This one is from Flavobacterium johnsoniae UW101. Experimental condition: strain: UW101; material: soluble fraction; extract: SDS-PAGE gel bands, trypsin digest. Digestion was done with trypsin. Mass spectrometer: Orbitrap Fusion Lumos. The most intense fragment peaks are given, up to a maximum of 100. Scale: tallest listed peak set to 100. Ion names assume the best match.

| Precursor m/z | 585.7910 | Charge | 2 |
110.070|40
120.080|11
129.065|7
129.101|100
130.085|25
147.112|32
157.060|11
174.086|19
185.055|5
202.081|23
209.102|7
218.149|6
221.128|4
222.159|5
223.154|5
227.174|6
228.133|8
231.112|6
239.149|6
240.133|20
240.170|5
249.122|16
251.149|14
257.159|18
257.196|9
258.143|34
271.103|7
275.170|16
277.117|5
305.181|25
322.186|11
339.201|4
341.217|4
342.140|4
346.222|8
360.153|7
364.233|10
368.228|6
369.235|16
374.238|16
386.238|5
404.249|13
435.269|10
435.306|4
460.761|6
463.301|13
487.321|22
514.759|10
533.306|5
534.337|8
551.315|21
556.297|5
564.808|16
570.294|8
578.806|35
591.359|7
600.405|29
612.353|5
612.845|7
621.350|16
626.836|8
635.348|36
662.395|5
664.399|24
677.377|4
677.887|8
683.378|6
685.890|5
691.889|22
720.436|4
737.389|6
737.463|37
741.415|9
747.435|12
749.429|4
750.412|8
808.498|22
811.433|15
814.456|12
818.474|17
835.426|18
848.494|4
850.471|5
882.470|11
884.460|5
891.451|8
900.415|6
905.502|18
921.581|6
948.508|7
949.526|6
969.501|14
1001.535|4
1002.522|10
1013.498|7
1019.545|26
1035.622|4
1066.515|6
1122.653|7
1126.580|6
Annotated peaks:
129.101 y1-H2O
258.143 int. VSA
147.112 y1
130.085 y1-NH3
305.181 y3
664.399 y6
202.081 b2
551.315 y5
240.133 int. VSA-H2O
174.086 a2
905.502 y9-CH4SO
818.474 y8-CH4SO
811.433 y7
969.501 y9
404.249 y4
747.435 y7-CH4SO
120.080 F immonium
882.470 y8
360.153 b4
271.103 b3-H2O
218.149 y2
386.238 y4-H2O
185.055 b2-NH3
533.306 y5-H2O
342.140 b4-H2O
Interpretation: NSSAM[Oxidation]LFVSAK
Confidence: 0.99
PTMs: oxidation on M5; Formula: C50H83N13O17S; Theoretical neutral mass: 1169.5751 Da; Precursor mass error: -6.5 ppm; Intensity explained: 37%; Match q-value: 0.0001; Observed mass: 1169.567 Da
Likely also present: KKEFTSNLAHLLVQK/3 at m/z 586.01, with b2 257.196, y2 275.170, y3 374.238, y4 487.321, y5 600.405, y6 737.463, y7 808.498, b7 835.426, y8 921.581, b8 948.508, b9 1019.545, y9 1035.622, y10 1122.653